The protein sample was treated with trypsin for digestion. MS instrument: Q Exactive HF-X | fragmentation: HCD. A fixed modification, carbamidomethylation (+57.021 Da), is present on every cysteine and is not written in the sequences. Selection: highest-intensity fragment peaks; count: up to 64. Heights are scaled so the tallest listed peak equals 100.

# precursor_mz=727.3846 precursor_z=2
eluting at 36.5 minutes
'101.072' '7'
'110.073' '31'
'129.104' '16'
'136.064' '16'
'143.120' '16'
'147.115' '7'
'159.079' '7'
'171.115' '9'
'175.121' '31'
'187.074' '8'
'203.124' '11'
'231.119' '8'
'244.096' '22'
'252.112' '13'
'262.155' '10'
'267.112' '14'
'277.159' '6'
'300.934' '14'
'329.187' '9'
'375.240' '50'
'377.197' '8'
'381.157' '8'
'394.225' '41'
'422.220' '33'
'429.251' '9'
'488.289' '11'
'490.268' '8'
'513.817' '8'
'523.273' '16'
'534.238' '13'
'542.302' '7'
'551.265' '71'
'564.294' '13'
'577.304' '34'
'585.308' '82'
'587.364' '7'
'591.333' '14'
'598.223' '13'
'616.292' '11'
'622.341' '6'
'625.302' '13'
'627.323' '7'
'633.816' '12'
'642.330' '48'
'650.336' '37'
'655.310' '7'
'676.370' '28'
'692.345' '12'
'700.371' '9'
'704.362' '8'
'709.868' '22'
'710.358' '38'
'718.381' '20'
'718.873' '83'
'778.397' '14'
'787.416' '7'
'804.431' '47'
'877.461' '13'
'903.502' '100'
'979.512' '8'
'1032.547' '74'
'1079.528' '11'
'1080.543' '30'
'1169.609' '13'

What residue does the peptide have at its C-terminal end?
It is arginine (R).

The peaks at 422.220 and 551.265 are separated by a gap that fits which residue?
They sit 129.045 apart, and that matches glutamate (E) (residue mass 129.043).

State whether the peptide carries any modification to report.
No, nothing to report.

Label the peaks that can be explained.
y1: 175.12
y2: 262.16
y3: 375.24
y4: 490.27
y5: 577.30
y6: 676.37
y7: 804.43
y8: 903.50
y9: 1032.55
y10: 1169.61
y10²⁺: 585.31
y11²⁺: 642.33
b2: 171.12
b4: 422.22
b5: 551.27
b6: 650.34
b7: 778.40
b8: 877.46
b10: 1079.53
y11-NH3²⁺: 633.82
b5-NH3: 534.24
a2: 143.12
a4: 394.23
a5: 523.27
a6: 622.34
prec-H2O²⁺: 718.38
prec-NH3²⁺: 718.87
internal-NH: 252.11
internal-HE: 267.11
internal-NHE: 381.16
Imm-Q: 101.07
Imm-H: 110.07

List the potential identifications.
GLNHEVQVSDLSR
Probability correct: 0.99

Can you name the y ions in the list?
y1, y2, y3, y4, y5, y6, y7, y8, y9, y10 and y11.

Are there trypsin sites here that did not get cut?
Count: 0.